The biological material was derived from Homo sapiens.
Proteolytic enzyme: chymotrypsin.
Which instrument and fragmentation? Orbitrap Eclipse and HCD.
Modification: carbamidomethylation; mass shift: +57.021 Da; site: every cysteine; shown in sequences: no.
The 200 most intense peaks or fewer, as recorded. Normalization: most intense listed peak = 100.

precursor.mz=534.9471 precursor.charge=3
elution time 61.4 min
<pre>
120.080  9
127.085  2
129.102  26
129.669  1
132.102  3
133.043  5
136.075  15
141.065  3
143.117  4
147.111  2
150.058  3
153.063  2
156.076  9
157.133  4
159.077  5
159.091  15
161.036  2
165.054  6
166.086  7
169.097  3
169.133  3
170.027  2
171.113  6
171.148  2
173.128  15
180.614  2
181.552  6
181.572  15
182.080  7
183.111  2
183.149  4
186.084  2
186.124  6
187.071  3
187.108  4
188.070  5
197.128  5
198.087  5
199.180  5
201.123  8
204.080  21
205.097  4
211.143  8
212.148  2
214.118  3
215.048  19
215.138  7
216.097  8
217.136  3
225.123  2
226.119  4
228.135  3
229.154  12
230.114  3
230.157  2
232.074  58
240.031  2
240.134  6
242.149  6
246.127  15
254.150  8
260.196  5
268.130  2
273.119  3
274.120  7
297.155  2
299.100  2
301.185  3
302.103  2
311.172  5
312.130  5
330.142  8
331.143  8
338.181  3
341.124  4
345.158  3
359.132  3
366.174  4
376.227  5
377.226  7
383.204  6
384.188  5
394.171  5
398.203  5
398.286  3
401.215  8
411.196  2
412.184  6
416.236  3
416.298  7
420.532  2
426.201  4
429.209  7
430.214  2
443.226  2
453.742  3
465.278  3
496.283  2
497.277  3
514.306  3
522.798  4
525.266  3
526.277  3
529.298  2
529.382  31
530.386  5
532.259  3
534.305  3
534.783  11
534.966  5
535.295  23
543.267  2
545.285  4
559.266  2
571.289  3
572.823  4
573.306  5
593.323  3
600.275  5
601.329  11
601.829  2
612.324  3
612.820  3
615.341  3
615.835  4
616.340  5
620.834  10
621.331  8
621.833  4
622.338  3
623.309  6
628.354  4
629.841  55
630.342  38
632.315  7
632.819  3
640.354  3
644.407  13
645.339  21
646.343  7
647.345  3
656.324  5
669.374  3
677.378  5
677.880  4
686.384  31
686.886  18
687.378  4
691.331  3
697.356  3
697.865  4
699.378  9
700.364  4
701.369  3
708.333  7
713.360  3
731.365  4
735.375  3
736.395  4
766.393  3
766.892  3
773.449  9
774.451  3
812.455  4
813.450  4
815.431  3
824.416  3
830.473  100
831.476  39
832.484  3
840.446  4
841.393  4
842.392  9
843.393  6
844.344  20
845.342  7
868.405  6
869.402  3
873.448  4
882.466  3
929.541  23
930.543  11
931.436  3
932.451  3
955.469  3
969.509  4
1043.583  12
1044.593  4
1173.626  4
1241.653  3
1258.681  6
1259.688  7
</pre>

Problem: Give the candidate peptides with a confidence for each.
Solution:
1) ACIGGTNVGEDIRKL: 99%

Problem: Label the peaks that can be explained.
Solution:
y1: 132.102
immonium C(cam): 133.043
internal GT-H2O: 141.065
internal IG-CO: 143.117
internal GT: 159.077
internal IG: 171.113
internal NV-CO: 186.124
internal GE: 187.071
internal TN-H2O: 198.087
a2: 204.080
internal NV: 214.118
internal TN: 216.097
internal IGG: 228.135
b2: 232.074
internal CI-CO: 246.127
y2: 260.196
internal GTN: 273.119
internal CI: 274.120
internal GGTN: 330.142
internal CIG: 331.143
b3: 345.158
y3-H2O: 398.286
y3: 416.298
y8(2+): 465.278
y4: 529.382
y4 13C: 530.386
y10(2+): 572.823
y11(2+): 601.329
y11(2+) 13C: 601.829
y12-H2O(2+): 620.834
y12-H2O(2+) 13C: 621.331
y12-H2O(2+) 13C2: 621.833
y12-H2O(2+) 13C3: 622.338
y12(2+): 629.841
y12(2+) 13C: 630.342
y5: 644.407
y13-H2O(2+): 677.378
y13-H2O(2+) 13C: 677.880
y13(2+): 686.384
y13(2+) 13C: 686.886
y14(2+): 766.393
y14(2+) 13C: 766.892
y6: 773.449
y6 13C: 774.451
y7-H2O: 812.455
y7: 830.473
y7 13C: 831.476
y7 13C2: 832.484
y8: 929.541
y8 13C: 930.543
y9: 1043.583
y9 13C: 1044.593
y12-NH3: 1241.653
y12: 1258.681
y12 13C: 1259.688